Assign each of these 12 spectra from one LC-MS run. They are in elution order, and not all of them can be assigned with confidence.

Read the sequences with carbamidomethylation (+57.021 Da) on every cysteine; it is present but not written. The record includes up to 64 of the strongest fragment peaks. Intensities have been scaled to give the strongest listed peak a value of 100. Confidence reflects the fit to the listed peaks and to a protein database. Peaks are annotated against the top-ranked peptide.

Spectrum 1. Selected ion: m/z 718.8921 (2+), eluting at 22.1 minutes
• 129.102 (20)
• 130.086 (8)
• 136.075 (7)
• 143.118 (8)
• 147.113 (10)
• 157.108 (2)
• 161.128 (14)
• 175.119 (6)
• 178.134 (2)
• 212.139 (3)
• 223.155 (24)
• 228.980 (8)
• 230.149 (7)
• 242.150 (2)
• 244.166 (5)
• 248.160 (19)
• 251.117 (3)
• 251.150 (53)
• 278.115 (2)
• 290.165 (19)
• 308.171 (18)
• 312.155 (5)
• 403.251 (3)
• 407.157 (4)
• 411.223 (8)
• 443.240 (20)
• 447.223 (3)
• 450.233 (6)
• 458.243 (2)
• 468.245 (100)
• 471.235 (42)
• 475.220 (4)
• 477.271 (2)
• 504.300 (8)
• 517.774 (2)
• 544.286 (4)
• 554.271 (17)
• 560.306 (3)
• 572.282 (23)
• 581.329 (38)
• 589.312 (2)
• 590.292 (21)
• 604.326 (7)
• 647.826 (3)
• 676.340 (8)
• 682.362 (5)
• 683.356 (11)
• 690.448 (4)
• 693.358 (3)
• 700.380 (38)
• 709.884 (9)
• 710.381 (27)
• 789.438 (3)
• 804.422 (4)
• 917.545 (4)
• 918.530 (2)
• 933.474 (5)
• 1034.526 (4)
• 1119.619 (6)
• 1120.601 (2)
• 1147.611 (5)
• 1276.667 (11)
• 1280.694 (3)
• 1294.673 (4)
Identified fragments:
ion	m/z
y1 +K	147.113
y3 +IE[Methyl]	403.251
y4 +T	504.300
y10	1280.694
b5	676.340
b6 +K	804.422
b7 +E	933.474
b8 +T	1034.526
b8^2	517.774
b9 +I	1147.611
y1-18	129.102
y1-17	130.086
y5-18^2	308.171
b7-18^2	458.243
a9	1119.619
prec-18^2	709.884
prec-17^2	710.381
Y immonium	136.075
Peptide call: RYNEIKETIE[Methyl]K
Posterior probability: 55%
Lower-ranked matches: RYNEIKETIEK[Methyl], 15%; none of these, 30%
Positional isomers that this scan does not fully resolve.

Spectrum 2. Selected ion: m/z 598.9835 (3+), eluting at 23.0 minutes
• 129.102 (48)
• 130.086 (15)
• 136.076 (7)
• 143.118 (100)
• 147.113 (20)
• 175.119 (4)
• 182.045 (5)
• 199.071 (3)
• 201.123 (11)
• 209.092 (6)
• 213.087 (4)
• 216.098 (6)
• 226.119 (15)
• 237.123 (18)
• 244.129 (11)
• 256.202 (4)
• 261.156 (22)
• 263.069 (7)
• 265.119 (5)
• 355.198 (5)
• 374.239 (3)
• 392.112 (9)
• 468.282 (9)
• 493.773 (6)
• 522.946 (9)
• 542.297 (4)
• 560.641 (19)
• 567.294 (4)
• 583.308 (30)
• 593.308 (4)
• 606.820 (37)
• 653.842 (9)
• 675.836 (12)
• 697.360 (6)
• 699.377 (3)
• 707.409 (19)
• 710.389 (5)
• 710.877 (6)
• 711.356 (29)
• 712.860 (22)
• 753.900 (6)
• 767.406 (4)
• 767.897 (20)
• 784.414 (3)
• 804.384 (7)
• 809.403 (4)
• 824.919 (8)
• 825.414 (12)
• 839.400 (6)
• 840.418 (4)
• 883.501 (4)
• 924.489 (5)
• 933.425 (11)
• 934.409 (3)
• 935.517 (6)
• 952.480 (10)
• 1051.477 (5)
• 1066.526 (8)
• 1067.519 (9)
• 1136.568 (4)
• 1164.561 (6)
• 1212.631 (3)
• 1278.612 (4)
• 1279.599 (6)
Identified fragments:
ion	m/z
y1 +K	147.113
y2 +N	261.156
y3 +I	374.239
y9^2	493.773
y11 +PE	1212.631
y11^2	606.820
y13^2 +PD	712.860
y14^3 +K[Methyl]	522.946
y15^3 +I	560.641
b4	468.282
b5 +D	583.308
b7 +PE	809.403
b12^2	675.836
b13^2 +A	711.356
b14^2 +I	767.897
b15^2 +N	824.919
y1-18	129.102
y1-17	130.086
y2-17	244.129
a2	201.123
prec-17^3	593.308
K[Methyl]PD internal	355.198
b15^2 13C	825.414
Peptide call: DIK[Methyl]PDPEAGRQEAINK
Posterior probability: 55%
Lower-ranked matches: D[Methyl]IKPDPEAGRQEAINK, 35%
Positional isomers that this scan does not fully resolve.

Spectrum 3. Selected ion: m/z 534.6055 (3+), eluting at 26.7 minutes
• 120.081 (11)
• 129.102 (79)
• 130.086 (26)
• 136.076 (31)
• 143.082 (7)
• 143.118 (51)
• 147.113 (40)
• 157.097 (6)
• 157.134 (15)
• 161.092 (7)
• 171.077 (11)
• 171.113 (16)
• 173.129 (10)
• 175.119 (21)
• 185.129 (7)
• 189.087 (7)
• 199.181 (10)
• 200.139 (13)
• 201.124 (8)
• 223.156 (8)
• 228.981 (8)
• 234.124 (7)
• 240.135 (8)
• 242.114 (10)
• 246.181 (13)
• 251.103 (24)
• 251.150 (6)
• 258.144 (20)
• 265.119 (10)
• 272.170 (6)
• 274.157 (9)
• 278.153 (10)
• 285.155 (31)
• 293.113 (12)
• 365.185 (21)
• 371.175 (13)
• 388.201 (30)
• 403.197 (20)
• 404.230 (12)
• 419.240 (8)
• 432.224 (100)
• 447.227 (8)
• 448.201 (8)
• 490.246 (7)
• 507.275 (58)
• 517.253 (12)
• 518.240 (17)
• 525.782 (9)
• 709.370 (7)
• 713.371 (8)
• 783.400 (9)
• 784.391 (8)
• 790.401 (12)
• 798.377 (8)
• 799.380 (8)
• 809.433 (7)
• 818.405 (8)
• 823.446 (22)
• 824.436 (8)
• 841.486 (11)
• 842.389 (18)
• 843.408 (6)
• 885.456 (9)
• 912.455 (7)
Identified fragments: none made
Peptide call: unassigned

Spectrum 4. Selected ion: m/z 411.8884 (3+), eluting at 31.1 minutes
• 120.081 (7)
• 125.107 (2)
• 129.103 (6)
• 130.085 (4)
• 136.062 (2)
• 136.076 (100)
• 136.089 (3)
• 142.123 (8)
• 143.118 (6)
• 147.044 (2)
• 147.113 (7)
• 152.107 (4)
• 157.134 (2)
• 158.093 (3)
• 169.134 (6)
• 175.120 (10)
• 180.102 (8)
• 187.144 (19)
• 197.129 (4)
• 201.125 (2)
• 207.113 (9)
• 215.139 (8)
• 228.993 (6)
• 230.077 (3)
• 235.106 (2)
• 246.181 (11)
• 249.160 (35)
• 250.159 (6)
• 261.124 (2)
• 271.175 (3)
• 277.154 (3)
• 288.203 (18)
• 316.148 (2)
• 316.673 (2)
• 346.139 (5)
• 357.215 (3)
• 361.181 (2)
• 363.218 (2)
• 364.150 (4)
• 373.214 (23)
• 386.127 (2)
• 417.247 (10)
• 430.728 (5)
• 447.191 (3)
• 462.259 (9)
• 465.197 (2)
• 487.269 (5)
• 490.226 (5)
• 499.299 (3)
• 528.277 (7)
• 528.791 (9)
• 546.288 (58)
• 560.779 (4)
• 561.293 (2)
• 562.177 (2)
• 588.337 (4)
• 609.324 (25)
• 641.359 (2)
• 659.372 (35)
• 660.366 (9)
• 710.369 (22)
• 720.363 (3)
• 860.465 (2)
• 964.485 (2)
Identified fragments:
ion	m/z
y1 +R	175.120
y3 +GE	361.181
y4 +E	490.226
y5^2 +K[Methyl]	316.673
y6^2 +L	373.214
y7^2 +D	430.728
y8^2 +L	487.269
y9^2 +M[Oxidation]	560.779
b2 +LM[Oxidation]	261.124
y1-17	158.093
y9-64^2	528.791
b2-64	197.129
Peptide call: LM[Oxidation]LDLK[Methyl]EGER
Posterior probability: 40%
Lower-ranked matches: none of these, 60%

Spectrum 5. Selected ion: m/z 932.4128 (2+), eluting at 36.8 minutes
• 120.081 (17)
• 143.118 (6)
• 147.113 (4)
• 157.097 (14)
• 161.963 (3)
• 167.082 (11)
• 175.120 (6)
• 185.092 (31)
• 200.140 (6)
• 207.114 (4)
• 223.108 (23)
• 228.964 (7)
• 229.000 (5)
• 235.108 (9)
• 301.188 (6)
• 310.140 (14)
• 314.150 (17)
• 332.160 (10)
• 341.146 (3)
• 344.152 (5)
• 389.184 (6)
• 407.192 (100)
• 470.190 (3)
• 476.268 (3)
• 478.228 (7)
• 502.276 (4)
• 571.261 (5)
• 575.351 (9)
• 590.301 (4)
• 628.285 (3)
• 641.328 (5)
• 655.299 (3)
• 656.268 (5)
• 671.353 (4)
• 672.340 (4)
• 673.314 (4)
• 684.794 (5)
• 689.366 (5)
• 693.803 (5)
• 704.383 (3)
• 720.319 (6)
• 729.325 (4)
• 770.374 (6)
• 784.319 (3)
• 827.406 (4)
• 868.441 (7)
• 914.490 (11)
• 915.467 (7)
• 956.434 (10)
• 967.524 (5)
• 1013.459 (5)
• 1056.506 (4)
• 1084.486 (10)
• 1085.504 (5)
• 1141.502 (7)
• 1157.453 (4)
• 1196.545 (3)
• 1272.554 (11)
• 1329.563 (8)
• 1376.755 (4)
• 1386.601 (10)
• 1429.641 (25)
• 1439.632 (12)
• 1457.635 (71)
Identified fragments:
ion	m/z
y2 +FG	223.108
y3 +S	310.140
y4 +P	407.192
y5 +A	478.228
b2 +GK[Methyl]	200.140
b3 +T	301.188
b7	641.328
b8 +E	770.374
b10 +GE	956.434
b11 +G	1013.459
b12 +A	1084.486
b13 +G	1141.502
b13^2	571.261
b14 +M	1272.554
b15 +G	1329.563
b16 +G	1386.601
b16^2	693.803
b17 +A	1457.635
b17^2	729.325
y4-18	389.184
b16-18^2	684.794
b17-18	1439.632
b17-18^2	720.319
a17	1429.641
PS-28 internal	157.097
PS-18 internal	167.082
PS internal	185.092
SF-28 internal	207.114
SF internal	235.108
PSF-18 internal	314.150
PSF internal	332.160
PGGE internal	341.146
PGGEE internal	470.190
F immonium	120.081
Peptide call: GK[Methyl]TPGGEEGEGAGMGGAPSFG
Posterior probability: 85%
Lower-ranked matches: none of these, 15%
PTMs: methylation on K2
Matched intensity: 77%

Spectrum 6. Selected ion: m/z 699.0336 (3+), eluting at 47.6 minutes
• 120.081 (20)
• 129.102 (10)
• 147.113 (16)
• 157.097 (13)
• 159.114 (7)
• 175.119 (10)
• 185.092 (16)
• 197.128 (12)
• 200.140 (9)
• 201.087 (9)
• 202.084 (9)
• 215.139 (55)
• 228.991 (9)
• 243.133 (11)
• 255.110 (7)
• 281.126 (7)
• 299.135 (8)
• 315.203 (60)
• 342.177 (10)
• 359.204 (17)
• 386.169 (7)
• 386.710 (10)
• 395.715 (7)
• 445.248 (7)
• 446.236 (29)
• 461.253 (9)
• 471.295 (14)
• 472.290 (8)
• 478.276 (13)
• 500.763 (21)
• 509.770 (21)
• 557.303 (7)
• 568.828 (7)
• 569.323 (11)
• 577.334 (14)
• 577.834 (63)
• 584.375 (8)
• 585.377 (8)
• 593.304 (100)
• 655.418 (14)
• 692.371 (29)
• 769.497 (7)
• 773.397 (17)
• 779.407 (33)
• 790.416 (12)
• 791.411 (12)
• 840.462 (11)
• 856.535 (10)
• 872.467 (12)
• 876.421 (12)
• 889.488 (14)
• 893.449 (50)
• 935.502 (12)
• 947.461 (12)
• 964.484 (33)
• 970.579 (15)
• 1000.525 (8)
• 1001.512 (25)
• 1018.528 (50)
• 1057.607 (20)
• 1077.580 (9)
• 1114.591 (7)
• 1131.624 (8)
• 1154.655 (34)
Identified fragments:
ion	m/z
y1 +K	147.113
y5	593.304
y6 +V	692.371
y7 +S	779.407
y8 +N	893.449
y9 +A	964.484
b4	478.276
b7 +PSQ	790.416
b7^2	395.715
b8 +V	889.488
b8^2	445.248
b9 +E	1018.528
b9^2	509.770
b10 +I	1131.624
y1-18	129.102
y3-18^2	157.097
y8-17	876.421
y9-17	947.461
b4-17	461.253
b7-17	773.397
b7-18^2	386.710
b8-17	872.467
b9-18	1000.525
b9-17	1001.512
b9-18^2	500.763
b10-17	1114.591
b10-18^2	557.303
a2	200.140
PS internal	185.092
NS internal	202.084
EI-28 internal	215.139
EI internal	243.133
F immonium	120.081
Peptide call: QVIHPSQVEIANSVFS[Formyl]PSK
Posterior probability: 45%
Lower-ranked matches: QVIHPSQVEIANSVFSPS[Formyl]K, 45%
Positional isomers that this scan does not fully resolve.

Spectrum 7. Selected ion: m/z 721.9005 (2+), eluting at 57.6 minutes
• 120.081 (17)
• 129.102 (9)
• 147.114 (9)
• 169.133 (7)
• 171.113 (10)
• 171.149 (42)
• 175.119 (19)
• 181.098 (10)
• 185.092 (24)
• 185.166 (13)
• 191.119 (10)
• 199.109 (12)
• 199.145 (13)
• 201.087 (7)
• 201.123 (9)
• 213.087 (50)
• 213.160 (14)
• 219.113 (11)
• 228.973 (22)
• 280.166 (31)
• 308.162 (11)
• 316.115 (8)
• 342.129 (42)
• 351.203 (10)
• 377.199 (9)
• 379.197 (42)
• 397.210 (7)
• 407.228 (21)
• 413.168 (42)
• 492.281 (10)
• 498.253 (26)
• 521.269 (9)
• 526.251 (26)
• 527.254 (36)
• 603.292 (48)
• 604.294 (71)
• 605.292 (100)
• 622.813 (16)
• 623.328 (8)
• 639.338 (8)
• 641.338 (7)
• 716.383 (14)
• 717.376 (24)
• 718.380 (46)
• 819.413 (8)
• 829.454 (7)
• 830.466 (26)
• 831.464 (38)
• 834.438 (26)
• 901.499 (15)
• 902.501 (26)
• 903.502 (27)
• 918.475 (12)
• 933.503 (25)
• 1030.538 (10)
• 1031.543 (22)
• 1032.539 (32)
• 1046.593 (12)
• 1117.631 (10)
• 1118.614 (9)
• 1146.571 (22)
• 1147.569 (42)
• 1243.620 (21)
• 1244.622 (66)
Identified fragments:
ion	m/z
y1 +K	147.114
y3 +PY	407.228
y4 +N	521.269
y7 +LAE	834.438
y8 +V	933.503
y9 +L	1046.593
y10 +A	1117.631
b4	397.210
y1-18	129.102
b3-18	308.162
b4-18	379.197
b5-18	492.281
a2	199.109
Peptide call: EPVALVLAENPYK
Posterior probability: 90%
PTMs: none
Matched intensity: 14%

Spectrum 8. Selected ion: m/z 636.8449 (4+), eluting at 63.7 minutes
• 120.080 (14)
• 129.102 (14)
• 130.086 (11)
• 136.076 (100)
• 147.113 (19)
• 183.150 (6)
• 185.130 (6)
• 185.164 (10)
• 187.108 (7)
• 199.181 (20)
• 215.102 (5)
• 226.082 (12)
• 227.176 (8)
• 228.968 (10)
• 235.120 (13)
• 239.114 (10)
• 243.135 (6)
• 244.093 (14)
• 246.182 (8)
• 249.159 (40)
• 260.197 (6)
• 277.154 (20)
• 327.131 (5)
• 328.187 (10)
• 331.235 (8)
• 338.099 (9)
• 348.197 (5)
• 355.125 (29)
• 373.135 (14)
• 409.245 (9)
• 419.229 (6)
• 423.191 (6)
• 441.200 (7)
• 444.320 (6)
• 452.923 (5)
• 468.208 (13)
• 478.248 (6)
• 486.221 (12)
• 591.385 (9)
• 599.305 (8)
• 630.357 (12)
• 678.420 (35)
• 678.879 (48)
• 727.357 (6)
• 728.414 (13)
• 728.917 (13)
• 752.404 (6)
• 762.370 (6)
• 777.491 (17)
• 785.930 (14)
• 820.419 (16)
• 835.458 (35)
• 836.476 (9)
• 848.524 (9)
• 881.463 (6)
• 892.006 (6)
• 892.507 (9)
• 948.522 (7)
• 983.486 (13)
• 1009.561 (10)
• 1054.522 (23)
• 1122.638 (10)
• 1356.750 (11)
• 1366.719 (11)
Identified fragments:
ion	m/z
y1 +K	147.113
y2 +V	246.182
y3 +Y	409.245
y7	881.463
y8 +K	1009.561
y9 +L	1122.638
y10^2 +H	630.357
y11 +P	1356.750
y11^2	678.879
y11^3	452.923
y12^2 +V	728.414
y13^2 +D	785.930
y14^2 +V	835.458
y15^2 +I	892.006
b2 +EN	244.093
b3 +E	373.135
b4 +L	486.221
b5 +I	599.305
b6 +Y	762.370
y1-18	129.102
y1-17	130.086
b2-18	226.082
b3-18	355.125
b4-18	468.208
VD-28 internal	187.108
LI-28 internal	199.181
VD internal	215.102
LI internal	227.176
PH internal	235.120
EL internal	243.135
IY-28 internal	249.159
IY internal	277.154
IVD internal	328.187
Y immonium	136.076
y12^2 13C	728.917
y15^2 13C	892.507
Peptide call: ENELIYIVDVPHLKE[Methyl]ETVYVK
Posterior probability: 45%
Lower-ranked matches: ENELIYIVDVPHLKEE[Methyl]TVYVK, 40%; none of these, 15%
Positional isomers that this scan does not fully resolve.

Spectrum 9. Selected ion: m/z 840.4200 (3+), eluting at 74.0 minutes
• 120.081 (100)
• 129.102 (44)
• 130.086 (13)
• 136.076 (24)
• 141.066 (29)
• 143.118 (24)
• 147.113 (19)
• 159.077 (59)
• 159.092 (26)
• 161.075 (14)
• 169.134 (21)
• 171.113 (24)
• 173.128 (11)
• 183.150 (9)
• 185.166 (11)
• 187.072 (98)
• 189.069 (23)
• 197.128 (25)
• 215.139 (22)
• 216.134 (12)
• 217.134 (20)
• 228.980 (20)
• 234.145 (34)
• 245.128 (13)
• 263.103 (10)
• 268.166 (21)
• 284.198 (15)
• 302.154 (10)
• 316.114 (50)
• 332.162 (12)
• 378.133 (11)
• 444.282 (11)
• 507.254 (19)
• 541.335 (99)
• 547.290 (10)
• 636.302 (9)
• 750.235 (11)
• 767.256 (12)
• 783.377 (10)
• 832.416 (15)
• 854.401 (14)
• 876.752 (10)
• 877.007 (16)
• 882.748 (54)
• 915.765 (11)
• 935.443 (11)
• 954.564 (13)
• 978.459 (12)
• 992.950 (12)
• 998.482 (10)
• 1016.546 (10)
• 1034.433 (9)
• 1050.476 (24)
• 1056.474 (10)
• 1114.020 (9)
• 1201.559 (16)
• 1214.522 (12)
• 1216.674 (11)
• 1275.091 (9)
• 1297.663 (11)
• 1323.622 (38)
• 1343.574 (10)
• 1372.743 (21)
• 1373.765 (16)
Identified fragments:
ion	m/z
y1 +K	147.113
y2 +S	234.145
y4 +PL	444.282
y5 +P	541.335
y9	954.564
y11 +DF	1216.674
y13 +GV	1372.743
y17^2	877.007
b2 +FN[Deamidated]	263.103
b3 +D	378.133
b7	767.256
b10 +PVA	1034.433
y1-18	129.102
y1-17	130.086
y2-18	216.134
b7-17	750.235
PVA internal	268.166
VAI internal	284.198
F immonium	120.081
Peptide call: FN[Deamidated]DSMGNPVAIGVDFGDKIPPLSK
Posterior probability: 90%
PTMs: deamidation on N2
Matched intensity: 35%

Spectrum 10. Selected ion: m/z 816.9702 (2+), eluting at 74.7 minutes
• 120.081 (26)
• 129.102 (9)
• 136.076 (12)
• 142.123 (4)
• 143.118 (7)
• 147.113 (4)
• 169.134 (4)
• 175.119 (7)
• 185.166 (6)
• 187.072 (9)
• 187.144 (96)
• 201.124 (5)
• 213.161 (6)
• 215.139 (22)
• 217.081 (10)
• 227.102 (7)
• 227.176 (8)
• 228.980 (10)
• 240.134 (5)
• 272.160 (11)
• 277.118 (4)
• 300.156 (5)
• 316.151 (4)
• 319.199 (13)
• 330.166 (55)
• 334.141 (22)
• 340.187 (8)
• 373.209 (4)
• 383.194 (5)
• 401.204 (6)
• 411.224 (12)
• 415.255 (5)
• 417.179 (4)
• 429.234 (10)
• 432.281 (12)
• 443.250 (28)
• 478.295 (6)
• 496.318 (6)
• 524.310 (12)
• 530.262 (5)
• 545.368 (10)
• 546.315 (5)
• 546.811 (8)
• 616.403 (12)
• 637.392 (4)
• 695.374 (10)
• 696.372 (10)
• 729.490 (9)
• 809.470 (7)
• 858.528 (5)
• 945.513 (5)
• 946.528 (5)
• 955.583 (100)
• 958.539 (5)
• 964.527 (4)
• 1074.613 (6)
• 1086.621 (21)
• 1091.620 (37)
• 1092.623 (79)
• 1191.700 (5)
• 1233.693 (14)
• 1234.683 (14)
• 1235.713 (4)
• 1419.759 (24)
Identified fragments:
ion	m/z
y1 +K	147.113
y10	1091.620
y10^2	546.315
b2 +TD	217.081
b3 +I	330.166
b4 +L	443.250
y1-18	129.102
b5-18	524.310
a4	415.255
Peptide call: TDILVPAALENVIHK
Posterior probability: 80%
Lower-ranked matches: none of these, 20%

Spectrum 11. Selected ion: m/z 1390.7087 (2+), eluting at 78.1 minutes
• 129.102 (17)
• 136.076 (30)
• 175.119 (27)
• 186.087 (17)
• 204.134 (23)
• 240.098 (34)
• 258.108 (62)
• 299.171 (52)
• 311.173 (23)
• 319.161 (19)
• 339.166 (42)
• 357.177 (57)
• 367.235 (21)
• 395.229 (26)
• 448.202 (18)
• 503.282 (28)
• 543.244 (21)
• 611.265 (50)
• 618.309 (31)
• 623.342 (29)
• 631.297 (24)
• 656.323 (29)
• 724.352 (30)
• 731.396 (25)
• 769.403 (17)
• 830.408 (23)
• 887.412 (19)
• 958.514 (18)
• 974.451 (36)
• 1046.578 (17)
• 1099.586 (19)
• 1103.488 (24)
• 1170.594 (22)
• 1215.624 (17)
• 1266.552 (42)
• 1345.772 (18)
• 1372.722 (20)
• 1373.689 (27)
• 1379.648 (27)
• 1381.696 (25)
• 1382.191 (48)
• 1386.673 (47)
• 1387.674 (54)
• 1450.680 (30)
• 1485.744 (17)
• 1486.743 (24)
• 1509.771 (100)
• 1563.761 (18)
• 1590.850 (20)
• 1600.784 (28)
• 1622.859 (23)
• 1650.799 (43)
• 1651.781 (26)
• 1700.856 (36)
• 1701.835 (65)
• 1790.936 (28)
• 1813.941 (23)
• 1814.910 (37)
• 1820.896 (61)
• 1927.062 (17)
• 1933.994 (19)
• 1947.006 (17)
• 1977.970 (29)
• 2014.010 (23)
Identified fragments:
ion	m/z
y1 +R	175.119
y5	631.297
y9	1099.586
y12 +GDD	1386.673
y13 +V	1485.744
y14 +N[Deamidated]	1600.784
y15 +T	1701.835
y16 +I	1814.910
y17 +Y	1977.970
b2 +QG	186.087
b3 +I	299.171
b4-17	395.229
b6-17	623.342
prec-18^2	1381.696
prec-17^2	1382.191
Y immonium	136.076
y12 13C	1387.674
y13 13C	1486.743
Peptide call: QGIILDYYITN[Deamidated]VGDDLELIMSHTR
Posterior probability: 75%
Lower-ranked matches: QGIILDYYITNVGDDLELIMSHTR as its M+1 isotope, 10%; none of these, 15%
Deamidation and a 13C precursor both add about 1 Da.

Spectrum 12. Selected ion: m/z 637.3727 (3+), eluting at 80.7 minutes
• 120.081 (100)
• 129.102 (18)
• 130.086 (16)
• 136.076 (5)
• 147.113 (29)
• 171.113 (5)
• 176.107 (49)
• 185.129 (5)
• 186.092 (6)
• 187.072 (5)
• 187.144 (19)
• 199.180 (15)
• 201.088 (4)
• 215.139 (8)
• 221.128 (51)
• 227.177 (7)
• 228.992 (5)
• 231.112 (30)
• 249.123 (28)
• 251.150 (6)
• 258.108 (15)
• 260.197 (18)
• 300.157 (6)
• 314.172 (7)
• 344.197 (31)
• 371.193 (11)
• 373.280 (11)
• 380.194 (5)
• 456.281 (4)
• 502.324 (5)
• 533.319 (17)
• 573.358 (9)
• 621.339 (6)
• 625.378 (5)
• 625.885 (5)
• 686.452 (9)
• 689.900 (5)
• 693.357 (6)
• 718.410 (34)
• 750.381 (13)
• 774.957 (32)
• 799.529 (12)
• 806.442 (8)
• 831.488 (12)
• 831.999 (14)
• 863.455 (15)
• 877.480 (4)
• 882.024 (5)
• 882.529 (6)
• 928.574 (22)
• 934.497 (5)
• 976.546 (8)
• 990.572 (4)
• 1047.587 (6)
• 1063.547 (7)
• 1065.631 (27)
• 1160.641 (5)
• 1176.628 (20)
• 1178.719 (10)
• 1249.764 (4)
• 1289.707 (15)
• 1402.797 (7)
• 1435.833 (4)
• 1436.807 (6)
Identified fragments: none made
Peptide call: unknown

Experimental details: Recorded for this sample: organism: Metallosphaera javensis; material: whole cells; treatment: none (host monoculture). Protein digestion was performed with trypsin. Note that the data were acquired on Orbitrap Exploris 480 with HCD fragmentation.